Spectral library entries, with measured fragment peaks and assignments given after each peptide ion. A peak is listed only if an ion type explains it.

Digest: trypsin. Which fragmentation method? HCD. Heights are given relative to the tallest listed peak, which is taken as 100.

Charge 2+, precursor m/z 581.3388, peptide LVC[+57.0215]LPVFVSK
84.080 7 K-17 immonium
86.096 100 L/I immonium
120.080 22 F immonium
129.102 16 y1-18
130.086 4 y1-17
133.042 25 C(cam) immonium
147.112 4 y1
169.133 6 int PV-28
185.164 71 a2
197.128 8 int PV
213.159 15 b2
234.144 6 y2
246.126 25 int C[+57.0215]L-28
260.105 3 int VC[+57.0215]
274.121 4 int C[+57.0215]L
333.212 3 y3
344.195 12 int PVF
345.194 3 a3
373.188 10 b3
443.265 4 int PVFV
480.280 6 y4
530.295 2 int PVFVS
676.400 19 y6
789.483 3 y7
949.518 3 y8
Posterior probability: 0.99

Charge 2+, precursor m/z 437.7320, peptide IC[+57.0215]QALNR
84.045 5 Q-17 immonium
86.097 100 L/I immonium
87.056 2 N immonium
101.071 9 Q immonium
112.087 2 R-17 immonium
133.043 8 C(cam) immonium
158.092 2 y1-17
175.119 9 y1
200.103 1 int QA
246.127 5 a2
272.135 3 y2-17
274.122 8 b2
289.096 4 int C[+57.0215]Q
289.162 4 y2
360.133 2 int C[+57.0215]QA
372.678 3 y6-17^2+
381.188 5 y6^2+
402.245 7 y3
473.282 16 y4
584.316 6 y5-17
601.341 26 y5
744.343 2 y6-17
761.372 18 y6
Posterior probability: 0.99